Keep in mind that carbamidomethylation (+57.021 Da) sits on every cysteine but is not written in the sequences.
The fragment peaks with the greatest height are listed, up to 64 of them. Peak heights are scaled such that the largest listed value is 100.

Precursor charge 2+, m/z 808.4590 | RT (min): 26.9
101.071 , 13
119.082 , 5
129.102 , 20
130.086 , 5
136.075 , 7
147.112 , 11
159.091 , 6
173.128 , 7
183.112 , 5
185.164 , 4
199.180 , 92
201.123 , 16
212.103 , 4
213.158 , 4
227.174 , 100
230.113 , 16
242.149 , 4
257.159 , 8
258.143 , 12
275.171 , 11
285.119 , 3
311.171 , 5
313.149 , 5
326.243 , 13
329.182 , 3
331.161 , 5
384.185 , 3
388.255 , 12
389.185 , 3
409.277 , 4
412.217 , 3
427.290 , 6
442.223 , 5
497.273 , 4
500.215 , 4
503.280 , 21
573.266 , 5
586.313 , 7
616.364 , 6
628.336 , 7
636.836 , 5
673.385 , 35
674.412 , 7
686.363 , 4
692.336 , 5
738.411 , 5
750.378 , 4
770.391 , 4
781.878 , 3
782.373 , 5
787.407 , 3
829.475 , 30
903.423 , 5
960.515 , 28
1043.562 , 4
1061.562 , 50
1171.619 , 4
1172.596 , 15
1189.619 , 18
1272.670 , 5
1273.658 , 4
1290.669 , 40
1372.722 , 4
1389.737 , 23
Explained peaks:
Imm-Q 101.07
y(1)-H2O 129.10
y(1)-NH3 130.09
y(1) 147.11
VT-CO internal 173.13
VT-H2O internal 183.11
IV-CO internal 185.16
a(2) 199.18
VT internal 201.12
TQ-H2O internal 212.10
IV internal 213.16
b(2) 227.17
TQ internal 230.11
IQ internal 242.15
y(2)-H2O 257.16
y(2)-NH3 258.14
y(2) 275.17
VTQ-H2O internal 311.17
TQT-H2O internal 313.15
b(3) 326.24
VTQ internal 329.18
TQT internal 331.16
y(3) 388.26
TMK[+27.9949] internal 389.19
b(4)-H2O 409.28
b(4) 427.29
y(4) 503.28
y(10)-H2O++ 586.31
y(5) 616.36
y(11)-H2O++ 636.84
y(6) 673.39
y(12)-H2O++ 686.36
y(7) 829.48
y(8) 960.52
y(9)-H2O 1043.56
y(9) 1061.56
y(10)-H2O 1171.62
y(10)-NH3 1172.60
y(10) 1189.62
y(11) 1290.67
y(12) 1389.74
Proposed sequence: LIVTQTMK[+27.9949]GLDIQK [fairly confident, 90%]
Formula: C71H126N18O22S
Monoisotopic mass: 1614.9015 Da
Mass error: +1.2 ppm
Organism: Bos taurus
Precursor neutral mass: 1614.903 Da
Residues whose order the peaks leave open: none

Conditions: The peptides come from proteins digested with trypsin. MS used: Orbitrap Exploris 480.